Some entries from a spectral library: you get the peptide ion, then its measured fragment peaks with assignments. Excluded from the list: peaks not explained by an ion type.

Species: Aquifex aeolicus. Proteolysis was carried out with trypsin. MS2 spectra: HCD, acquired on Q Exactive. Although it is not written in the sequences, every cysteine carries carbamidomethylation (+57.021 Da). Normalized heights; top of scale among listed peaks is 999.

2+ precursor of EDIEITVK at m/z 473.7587
BEGIN PEAKS
173.13 121 internal-TV-CO
197.13 78 internal-IT-H2O
201.12 213 internal-TV
215.14 110 internal-IT
217.08 108 a2
227.07 228 b2-H2O
228.17 38 y2-H2O
229.12 44 internal-DI
243.13 213 internal-IE
245.08 175 b2
246.18 265 y2
326.17 134 internal-EIT-H2O
340.15 208 b3-H2O
344.18 86 internal-EIT
347.23 616 y3
351.72 44 y6++
358.16 43 b3
442.30 52 y4-H2O
457.27 28 internal-IEIT
460.31 560 y4
469.19 117 b4-H2O
571.34 340 y5-H2O
589.36 999 y5
702.44 280 y6
817.47 118 y7
END PEAKS
Confidence: 99%

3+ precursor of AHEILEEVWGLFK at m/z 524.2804
BEGIN PEAKS
159.09 567 imm. W
181.11 33 a2
209.10 253 b2
215.14 35 internal-EI-CO
241.08 72 internal-EE-H2O
243.13 49 internal-EI
244.11 185 internal-WG
258.16 31 internal-VW-CO
259.09 66 internal-EE
267.11 46 internal-HE
276.17 71 y2-H2O
286.15 39 internal-VW
294.18 445 y2
317.17 289 y5-NH3++
325.69 52 y5++
338.15 699 b3
343.18 56 internal-VWG
357.19 158 internal-WGL
362.18 26 internal-HEI-H2O
380.19 44 internal-HEI
407.27 100 y3
423.24 91 a4
451.23 635 b4
464.29 647 y4
504.26 41 y8++
536.32 80 a5
564.31 402 b5
633.34 30 y5-NH3
650.37 999 y5
665.36 43 a6
675.35 33 b6-H2O
693.36 389 b6
749.43 258 y6
794.40 72 a7
804.39 52 b7-H2O
822.40 559 b7
860.47 49 y7-H2O
878.48 144 y7
921.46 74 b8
1007.52 42 y8
END PEAKS
Confidence: 99%

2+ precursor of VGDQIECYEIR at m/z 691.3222
BEGIN PEAKS
175.12 138 y1
272.12 136 b3
288.20 158 y2
400.18 212 b4
580.31 132 y4
740.34 328 y5
869.38 999 y6
982.46 432 y7
1093.50 115 y8-NH3
1110.53 90 y8
1282.56 277 y10
END PEAKS
Confidence: 99%